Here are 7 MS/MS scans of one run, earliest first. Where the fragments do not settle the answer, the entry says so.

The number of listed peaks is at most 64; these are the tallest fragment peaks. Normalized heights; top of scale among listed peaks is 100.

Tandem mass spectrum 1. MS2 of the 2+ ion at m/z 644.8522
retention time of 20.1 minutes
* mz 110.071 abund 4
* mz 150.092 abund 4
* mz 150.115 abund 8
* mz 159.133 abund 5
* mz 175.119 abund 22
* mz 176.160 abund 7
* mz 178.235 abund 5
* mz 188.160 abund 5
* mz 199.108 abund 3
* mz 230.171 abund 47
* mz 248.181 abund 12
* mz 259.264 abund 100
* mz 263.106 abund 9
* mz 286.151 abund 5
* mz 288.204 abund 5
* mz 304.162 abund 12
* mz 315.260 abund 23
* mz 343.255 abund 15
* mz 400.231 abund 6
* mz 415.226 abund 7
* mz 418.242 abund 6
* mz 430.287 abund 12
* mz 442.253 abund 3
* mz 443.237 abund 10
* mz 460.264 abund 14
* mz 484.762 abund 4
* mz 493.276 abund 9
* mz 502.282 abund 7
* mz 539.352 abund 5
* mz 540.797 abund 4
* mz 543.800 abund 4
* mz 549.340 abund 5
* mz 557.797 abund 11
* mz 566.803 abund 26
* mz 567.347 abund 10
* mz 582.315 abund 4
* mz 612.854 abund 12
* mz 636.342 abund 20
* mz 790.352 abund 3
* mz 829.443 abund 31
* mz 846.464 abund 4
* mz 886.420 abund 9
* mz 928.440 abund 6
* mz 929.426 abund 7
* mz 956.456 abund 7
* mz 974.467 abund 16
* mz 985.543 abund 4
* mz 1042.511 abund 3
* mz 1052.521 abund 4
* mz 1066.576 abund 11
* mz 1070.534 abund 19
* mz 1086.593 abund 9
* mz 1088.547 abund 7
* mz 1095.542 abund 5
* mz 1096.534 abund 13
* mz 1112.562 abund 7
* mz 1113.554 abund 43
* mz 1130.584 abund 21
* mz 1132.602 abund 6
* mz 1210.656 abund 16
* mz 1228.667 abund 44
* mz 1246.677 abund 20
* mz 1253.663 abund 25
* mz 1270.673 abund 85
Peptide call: (+229.16)-ISHFDRER
Confidence: very strong
Other possibilities: none close
Share of listed intensity explained: 32%
Matched peaks:
mz,ion
110.07,imm. H
175.12,y1
230.17,cleaved tag
286.15,y2-H2O
304.16,y2
315.26,a1
343.26,b1
415.23,b5^2+
430.29,b2
442.25,y3-H2O
443.24,y3-NH3
460.26,y3
484.76,b6-NH3^2+
493.28,b6^2+
539.35,a3
549.34,b3-H2O
557.80,b7^2+
567.35,b3
636.34,prec-NH3^2+
829.44,b5
928.44,y7-H2O
929.43,y7-NH3
985.54,b6

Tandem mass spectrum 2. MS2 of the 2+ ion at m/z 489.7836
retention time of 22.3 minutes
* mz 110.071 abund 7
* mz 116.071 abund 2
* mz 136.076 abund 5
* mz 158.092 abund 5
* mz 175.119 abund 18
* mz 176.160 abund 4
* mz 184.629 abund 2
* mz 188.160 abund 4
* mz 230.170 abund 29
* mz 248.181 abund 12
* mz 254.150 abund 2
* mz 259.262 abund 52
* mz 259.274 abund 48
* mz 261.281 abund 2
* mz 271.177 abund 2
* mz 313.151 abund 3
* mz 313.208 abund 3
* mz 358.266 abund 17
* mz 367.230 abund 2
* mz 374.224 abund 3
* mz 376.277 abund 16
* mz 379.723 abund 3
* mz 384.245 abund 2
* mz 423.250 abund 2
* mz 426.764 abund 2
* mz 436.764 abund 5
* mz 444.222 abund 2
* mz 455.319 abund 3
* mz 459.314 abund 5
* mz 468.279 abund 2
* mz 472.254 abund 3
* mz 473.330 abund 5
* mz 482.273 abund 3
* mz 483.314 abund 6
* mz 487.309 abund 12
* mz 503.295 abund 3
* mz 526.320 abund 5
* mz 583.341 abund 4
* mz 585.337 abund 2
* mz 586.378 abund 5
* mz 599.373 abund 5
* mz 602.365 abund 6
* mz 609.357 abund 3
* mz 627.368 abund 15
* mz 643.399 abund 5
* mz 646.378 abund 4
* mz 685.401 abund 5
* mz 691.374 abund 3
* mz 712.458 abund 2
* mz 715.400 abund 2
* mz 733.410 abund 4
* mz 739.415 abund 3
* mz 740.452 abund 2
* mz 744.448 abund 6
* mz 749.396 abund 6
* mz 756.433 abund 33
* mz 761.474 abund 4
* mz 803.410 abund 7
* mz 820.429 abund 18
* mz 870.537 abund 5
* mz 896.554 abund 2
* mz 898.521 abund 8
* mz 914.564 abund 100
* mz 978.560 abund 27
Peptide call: (+229.16)-M(+15.99)VGGTLR
Confidence: strong
Other possibilities: (+229.16)-PGVYSAR (very weak)
The fragments do not clearly separate these candidates.
Share of listed intensity explained: 20%
Matched peaks (top candidate):
mz,ion
158.09,y1-NH3
175.12,y1
230.17,cleaved tag
271.18,y2-NH3
503.30,y5
526.32,b4-CH4SO
585.34,y6-NH3
602.37,y6
627.37,b5-CH4SO
691.37,b5
740.45,b6-CH4SO
978.56,prec

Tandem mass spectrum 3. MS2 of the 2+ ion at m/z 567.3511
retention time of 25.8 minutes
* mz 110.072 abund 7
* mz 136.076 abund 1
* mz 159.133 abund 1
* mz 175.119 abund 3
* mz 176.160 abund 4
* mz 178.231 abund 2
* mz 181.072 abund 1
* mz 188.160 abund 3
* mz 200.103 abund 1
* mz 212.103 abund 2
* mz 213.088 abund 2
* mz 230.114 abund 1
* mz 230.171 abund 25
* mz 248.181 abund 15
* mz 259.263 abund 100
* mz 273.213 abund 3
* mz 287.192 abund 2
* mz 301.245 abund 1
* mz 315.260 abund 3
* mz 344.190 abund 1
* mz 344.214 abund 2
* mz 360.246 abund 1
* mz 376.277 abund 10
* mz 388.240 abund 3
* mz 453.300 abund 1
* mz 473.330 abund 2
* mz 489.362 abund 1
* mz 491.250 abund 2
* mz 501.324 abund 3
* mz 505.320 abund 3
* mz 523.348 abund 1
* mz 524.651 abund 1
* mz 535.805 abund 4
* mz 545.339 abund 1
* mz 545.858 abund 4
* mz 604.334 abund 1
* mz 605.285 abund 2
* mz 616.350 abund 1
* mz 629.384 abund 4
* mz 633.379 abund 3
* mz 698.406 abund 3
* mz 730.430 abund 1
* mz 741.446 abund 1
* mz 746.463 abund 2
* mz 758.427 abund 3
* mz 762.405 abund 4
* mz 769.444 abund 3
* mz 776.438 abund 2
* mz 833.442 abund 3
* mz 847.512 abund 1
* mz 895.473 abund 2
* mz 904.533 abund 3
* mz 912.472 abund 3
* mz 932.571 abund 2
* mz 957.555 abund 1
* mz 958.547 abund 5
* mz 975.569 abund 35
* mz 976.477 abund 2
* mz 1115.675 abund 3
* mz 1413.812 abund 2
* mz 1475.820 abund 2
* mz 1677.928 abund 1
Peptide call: (+229.16)-GLTGAEK(+229.16)
Confidence: moderate
Other possibilities: (+229.16)-GTLGAEK(+229.16) (very weak)
The order of two neighbouring residues is in doubt.
Matched peaks (top candidate):
mz,ion
230.17,cleaved tag
287.19,b1
376.28,y1
473.33,a3
501.32,b3
505.32,y2
616.35,y4-NH3
629.38,b5
633.38,y4
730.43,a6
758.43,b6
847.51,y6

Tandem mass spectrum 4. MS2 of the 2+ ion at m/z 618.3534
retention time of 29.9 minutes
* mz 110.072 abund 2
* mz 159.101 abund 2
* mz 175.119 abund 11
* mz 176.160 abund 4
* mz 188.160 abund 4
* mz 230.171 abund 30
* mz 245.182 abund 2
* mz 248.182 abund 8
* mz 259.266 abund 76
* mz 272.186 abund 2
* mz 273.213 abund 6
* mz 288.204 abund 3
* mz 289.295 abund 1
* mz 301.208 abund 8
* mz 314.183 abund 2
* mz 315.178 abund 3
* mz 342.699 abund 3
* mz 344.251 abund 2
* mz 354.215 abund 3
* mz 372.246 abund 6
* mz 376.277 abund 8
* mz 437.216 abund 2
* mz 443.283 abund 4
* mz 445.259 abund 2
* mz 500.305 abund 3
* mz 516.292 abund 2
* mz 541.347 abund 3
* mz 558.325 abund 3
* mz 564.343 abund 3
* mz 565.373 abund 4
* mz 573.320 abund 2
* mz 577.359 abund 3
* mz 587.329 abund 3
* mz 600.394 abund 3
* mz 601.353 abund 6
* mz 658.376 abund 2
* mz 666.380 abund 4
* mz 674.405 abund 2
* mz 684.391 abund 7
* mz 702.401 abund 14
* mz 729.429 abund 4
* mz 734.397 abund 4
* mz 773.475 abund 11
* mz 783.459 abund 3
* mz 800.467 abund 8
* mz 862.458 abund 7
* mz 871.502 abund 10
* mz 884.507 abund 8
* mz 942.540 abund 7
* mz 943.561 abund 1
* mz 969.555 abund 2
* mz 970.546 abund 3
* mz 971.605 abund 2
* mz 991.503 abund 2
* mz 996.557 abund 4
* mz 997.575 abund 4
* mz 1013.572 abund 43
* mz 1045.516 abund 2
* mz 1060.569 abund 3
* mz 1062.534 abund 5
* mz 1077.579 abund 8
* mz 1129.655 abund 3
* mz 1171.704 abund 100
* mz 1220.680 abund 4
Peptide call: (+229.16)-AAAGTTVM(+15.99)IR
Confidence: strong
Other possibilities: none close
Share of listed intensity explained: 27%
Matched peaks:
mz,ion
175.12,y1
230.17,cleaved tag
273.21,a1
288.20,y2
301.21,b1
344.25,a2
372.25,b2
443.28,b3
500.31,b4
601.35,b5
674.41,a6
684.39,b6-H2O
702.40,b6
729.43,y7-CH4SO
783.46,b7-H2O
800.47,y8-CH4SO
871.50,y9-CH4SO
884.51,b8-CH4SO

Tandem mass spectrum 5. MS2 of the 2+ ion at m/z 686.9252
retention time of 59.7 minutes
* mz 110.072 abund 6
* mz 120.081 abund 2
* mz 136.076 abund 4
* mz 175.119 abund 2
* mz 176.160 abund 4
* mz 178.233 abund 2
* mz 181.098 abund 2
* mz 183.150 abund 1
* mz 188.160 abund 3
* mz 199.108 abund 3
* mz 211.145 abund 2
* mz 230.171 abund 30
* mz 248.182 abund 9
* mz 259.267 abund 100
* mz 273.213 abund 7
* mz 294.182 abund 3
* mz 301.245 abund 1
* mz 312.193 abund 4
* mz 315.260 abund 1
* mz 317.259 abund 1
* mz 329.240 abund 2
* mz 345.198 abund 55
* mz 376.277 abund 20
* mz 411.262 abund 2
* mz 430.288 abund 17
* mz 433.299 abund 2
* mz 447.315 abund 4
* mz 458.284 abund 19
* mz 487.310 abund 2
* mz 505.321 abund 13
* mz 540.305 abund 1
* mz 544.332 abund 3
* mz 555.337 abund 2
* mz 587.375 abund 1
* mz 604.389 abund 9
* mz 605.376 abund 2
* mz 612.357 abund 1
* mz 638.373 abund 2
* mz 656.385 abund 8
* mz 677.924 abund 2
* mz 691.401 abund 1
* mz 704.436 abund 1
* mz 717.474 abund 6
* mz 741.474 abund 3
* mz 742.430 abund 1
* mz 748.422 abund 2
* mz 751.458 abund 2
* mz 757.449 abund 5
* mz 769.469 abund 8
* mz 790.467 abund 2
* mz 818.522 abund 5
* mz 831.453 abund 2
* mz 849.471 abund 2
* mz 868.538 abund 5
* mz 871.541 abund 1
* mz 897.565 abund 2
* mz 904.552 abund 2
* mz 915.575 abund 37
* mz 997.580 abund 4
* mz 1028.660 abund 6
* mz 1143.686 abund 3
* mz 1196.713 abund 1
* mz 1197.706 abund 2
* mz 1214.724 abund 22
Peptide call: (+229.16)-DIPTLVEK(+229.16)
Confidence: very strong
Other possibilities: none close
Share of listed intensity explained: 57%
Matched peaks:
mz,ion
181.10,PT-H2O internal
183.15,IP-CO internal
199.11,PT internal
211.15,IP internal
230.17,cleaved tag
294.18,IPT-H2O internal
312.19,IPT internal
345.20,b1
376.28,y1
411.26,PTLV internal
430.29,a2
458.28,b2
487.31,y2-H2O
505.32,y2
540.31,PTLVE internal
555.34,b3
604.39,y3
638.37,b4-H2O
656.39,b4
677.92,prec-H2O^2+
717.47,y4
741.47,a5
751.46,b5-H2O
769.47,b5
818.52,y5
868.54,b6
897.57,y6-H2O
915.58,y6
997.58,b7
1028.66,y7

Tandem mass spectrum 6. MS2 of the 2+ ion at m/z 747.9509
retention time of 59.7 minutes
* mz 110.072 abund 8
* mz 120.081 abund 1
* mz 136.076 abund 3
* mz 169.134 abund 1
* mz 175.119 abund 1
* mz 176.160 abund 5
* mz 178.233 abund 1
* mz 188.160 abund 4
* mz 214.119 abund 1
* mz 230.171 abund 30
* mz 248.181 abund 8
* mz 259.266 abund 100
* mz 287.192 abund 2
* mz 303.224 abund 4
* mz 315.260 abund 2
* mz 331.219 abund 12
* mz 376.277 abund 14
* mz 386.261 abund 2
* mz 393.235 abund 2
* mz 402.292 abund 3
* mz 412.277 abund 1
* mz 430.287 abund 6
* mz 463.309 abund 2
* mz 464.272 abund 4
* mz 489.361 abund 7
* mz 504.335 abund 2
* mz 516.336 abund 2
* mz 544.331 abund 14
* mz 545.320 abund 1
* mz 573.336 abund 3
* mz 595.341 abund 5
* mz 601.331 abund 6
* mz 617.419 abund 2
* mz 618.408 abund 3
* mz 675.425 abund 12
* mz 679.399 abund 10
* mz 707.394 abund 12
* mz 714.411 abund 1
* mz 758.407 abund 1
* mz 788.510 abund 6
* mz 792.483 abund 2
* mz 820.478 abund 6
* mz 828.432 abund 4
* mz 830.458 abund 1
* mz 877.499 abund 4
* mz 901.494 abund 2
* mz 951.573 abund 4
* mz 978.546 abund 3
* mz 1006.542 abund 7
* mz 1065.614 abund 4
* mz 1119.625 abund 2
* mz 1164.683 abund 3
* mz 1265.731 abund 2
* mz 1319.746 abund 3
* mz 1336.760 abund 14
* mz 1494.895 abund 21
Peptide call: (+229.16)-TVNYIGELK(+229.16)
Confidence: very strong
Other possibilities: none close
Share of listed intensity explained: 51%
Matched peaks:
mz,ion
136.08,imm. Y
230.17,cleaved tag
303.22,a1
331.22,b1
376.28,y1
402.29,a2
412.28,b2-H2O
430.29,b2
489.36,y2
516.34,a3
544.33,b3
618.41,y3
675.43,y4
679.40,a4
707.39,b4
788.51,y5
792.48,a5
820.48,b5
877.50,b6
951.57,y6
978.55,a7
1006.54,b7
1065.61,y7
1119.63,b8
1164.68,y8
1494.90,prec

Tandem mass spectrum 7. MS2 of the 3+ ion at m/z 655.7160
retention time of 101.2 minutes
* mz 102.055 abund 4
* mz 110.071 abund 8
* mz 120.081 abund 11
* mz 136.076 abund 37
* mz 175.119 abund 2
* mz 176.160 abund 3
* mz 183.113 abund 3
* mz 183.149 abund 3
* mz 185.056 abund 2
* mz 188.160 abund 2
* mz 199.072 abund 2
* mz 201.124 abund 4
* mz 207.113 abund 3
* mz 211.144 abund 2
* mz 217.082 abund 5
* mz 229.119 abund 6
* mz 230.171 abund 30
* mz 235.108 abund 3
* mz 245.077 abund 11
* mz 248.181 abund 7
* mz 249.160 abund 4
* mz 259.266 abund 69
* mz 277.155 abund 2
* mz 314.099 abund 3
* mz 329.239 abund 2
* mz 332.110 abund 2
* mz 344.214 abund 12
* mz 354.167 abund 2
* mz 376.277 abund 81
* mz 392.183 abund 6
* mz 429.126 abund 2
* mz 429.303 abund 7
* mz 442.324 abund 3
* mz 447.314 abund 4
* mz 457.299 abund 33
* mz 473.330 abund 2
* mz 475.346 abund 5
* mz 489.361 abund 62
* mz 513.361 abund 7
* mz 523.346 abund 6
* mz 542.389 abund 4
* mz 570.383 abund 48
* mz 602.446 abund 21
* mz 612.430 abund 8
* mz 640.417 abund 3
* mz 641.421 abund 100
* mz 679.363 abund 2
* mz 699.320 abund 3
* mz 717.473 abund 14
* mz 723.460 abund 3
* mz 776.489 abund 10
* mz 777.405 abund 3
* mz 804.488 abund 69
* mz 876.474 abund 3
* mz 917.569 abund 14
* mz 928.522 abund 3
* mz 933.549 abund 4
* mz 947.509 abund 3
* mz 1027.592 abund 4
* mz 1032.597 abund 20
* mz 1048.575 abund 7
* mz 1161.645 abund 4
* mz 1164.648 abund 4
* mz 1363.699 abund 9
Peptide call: (+229.16)-NLIAYLDESDLLK(+229.16)
Confidence: very strong
Other possibilities: none close
Share of listed intensity explained: 78%
Matched peaks:
mz,ion
102.06,imm. E
136.08,imm. Y
199.07,ES-H2O internal
201.12,LD-CO internal
207.11,AY-CO internal
217.08,ES internal
229.12,LD internal
230.17,cleaved tag
235.11,AY internal
245.08,DE internal
249.16,YL-CO internal
277.16,YL internal
314.10,DES-H2O internal
332.11,DES internal
344.21,b1
376.28,y1
392.18,YLD internal
429.30,a2
457.30,b2
489.36,y2
542.39,a3
570.38,b3
602.45,y3
641.42,b4
717.47,y4
776.49,a5
804.49,b5
917.57,b6
933.55,y6
1032.60,b7
1048.58,y7
1161.65,b8
1363.70,b10

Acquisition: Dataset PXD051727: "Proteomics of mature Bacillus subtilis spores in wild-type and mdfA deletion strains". Taxon: Bacillus subtilis PY79. Conditions of this sample: strain: PY79; material: mature spores; extract: high pH reversed-phase peptide fraction; fraction: 4. Digestion was done with trypsin. Tandem mass spectra were obtained on Orbitrap Fusion.